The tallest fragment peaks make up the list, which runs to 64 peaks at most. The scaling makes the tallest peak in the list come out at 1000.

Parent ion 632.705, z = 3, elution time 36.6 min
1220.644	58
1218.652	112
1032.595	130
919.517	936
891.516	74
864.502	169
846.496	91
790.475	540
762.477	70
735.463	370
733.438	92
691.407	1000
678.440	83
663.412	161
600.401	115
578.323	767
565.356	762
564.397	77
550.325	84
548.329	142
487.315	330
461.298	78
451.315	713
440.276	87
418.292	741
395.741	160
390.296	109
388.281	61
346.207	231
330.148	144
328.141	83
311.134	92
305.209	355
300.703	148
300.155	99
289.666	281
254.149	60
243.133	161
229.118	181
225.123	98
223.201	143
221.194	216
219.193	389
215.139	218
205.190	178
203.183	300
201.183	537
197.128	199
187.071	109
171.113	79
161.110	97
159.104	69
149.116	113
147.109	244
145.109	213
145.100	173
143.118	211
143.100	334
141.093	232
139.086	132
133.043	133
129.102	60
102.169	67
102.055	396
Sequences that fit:
#1 (itraq8)-LC(cam)LVEIEGINK(itraq8) [very strong]
Chemical formula: C70[13C]14H146N20[15N]2O24S | Monoisotopic mass: 1895.1011 Da | Share of listed intensity explained: 61% | Cleavages seen: 10 of 10 | From protein: Diaphorase subunit of the bidirectional hydrogenase (hoxU, B0JIR1) | Residues: 49-59 | Protein's organism: Microcystis aeruginosa | Precursor neutral mass: 1895.093 Da
Peak labels: 451.315 (y1), 565.356 (y2), 678.440 (y3), 735.463 (y4), 864.502 (y5), 418.292 (b1), 578.323 (b2), 691.407 (b3), 790.475 (b4), 919.517 (b5), 1032.595 (b6), 1218.652 (b8), 548.329 (y2-NH3), 846.496 (y5-H2O), 390.296 (a1), 550.325 (a2), 663.412 (a3), 762.477 (a4), 891.516 (a5), 143.118 (internal-GI-CO), 171.113 (internal-GI), 187.071 (internal-EG), 215.139 (internal-EI-CO), 225.123 (internal-EI-H2O), 229.118 (internal-VE), 243.133 (internal-EI), 300.155 (internal-IEG), 102.055 (imm. E), 133.043 (imm. C(cam)), 305.209 (whole tag)

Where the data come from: The specimen is from Microcystis aeruginosa. Recorded for this sample: strain: FACHB-905; material: cells; medium: BG-11 with varied phosphorus; time: 7 days; mixed conditions: phosphorus 5.4 mg/L (2 replicates), 0.054 mg/L (3 replicates), 0 mg/L (3 replicates); fraction: SCX fraction 5. Cleavage enzyme: trypsin. Spectra were acquired by HCD fragmentation; the instrument was Q Exactive HF.